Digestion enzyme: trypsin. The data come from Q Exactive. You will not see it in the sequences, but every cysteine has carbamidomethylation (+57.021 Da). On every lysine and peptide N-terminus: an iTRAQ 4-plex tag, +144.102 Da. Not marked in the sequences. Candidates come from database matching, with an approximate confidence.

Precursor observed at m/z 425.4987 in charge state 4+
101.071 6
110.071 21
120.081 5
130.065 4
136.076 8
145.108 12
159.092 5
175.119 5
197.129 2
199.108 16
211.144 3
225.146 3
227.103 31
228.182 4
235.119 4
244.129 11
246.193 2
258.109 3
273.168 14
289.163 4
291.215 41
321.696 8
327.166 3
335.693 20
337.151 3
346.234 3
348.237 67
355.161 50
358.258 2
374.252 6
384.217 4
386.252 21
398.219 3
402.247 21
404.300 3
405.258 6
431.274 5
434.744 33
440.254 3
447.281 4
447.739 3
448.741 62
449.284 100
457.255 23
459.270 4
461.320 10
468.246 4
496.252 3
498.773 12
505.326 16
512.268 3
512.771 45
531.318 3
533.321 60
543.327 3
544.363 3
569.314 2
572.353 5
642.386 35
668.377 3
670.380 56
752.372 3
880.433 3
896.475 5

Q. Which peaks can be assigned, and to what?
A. y1 at 291.215 | y2 at 348.237 | y3 at 449.284 | y3++ at 225.146 | b1 at 273.168 | b2 at 386.252 | b3 at 533.321 | b4 at 670.380 | b4++ at 335.693 | b5++ at 384.217 | b6 at 896.475 | b6++ at 448.741 | b7++ at 512.771 | b8++ at 569.314 | y3-H2O at 431.274 | y4-H2O at 544.363 | a2 at 358.258 | a3 at 505.326 | a4 at 642.386 | int(PE-CO) at 199.108 | int(PE) at 227.103 | int(HP) at 235.119 | int(EQ) at 258.109 | int(PEQ-H2O) at 337.151 | int(PEQ) at 355.161 | int(LFH) at 398.219 | int(PEQL) at 468.246 | imm. Q at 101.071 | imm. H at 110.071 | imm. F at 120.081 | tag ion at 145.108

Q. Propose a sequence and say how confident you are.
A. QLFHPEQLITGK (secure, 99%)